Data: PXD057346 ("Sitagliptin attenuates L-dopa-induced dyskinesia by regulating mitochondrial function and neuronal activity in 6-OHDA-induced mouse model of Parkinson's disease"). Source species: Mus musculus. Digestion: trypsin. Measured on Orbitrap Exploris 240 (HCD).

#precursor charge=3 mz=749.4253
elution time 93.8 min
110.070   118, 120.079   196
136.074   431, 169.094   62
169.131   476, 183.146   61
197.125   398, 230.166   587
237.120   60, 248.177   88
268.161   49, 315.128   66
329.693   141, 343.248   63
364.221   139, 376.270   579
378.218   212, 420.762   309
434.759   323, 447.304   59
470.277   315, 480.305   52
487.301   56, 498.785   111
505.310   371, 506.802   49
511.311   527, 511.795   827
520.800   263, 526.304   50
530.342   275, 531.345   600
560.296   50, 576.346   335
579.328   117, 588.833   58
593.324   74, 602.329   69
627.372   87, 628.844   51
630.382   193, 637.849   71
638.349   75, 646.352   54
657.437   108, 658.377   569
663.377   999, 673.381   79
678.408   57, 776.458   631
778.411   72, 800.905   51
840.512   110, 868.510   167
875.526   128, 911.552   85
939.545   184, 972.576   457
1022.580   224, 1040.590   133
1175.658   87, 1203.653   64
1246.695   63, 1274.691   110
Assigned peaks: y4 = 663.377; b7-H2O²⁺ = 511.795; y5 = 776.458; tag ion = 230.166; y1 = 376.270; int(PV-CO) = 169.131; y7 = 972.576; imm(Y) = 136.074; int(PV) = 197.125; y2 = 505.310; y3 = 576.346; b5²⁺ = 434.759; b6²⁺ = 470.277; b7²⁺ = 520.800; b7-H2O = 1022.580; b4²⁺ = 378.218; imm(F) = 120.079; b6 = 939.545; b5 = 868.510; b7 = 1040.590; y6 = 875.526; imm(H) = 110.070; a5 = 840.512; b9 = 1274.691; a8 = 1175.658; b3 = 627.372; a6 = 911.552; b9²⁺+i = 638.349; b8-H2O²⁺ = 593.324; b9²⁺ = 637.849; b8²⁺ = 602.329; b8 = 1203.653; a9 = 1246.695; b1 = 343.248; int(AP) = 169.094; y2-H2O = 487.301; y4-NH3 = 646.352; b2 = 480.305; b9-H2O²⁺ = 628.844; int(APV) = 268.161
Plausible peptides:
1. [+229.1629]-IHFQLATYAPVISAEK[+229.1629] | favoured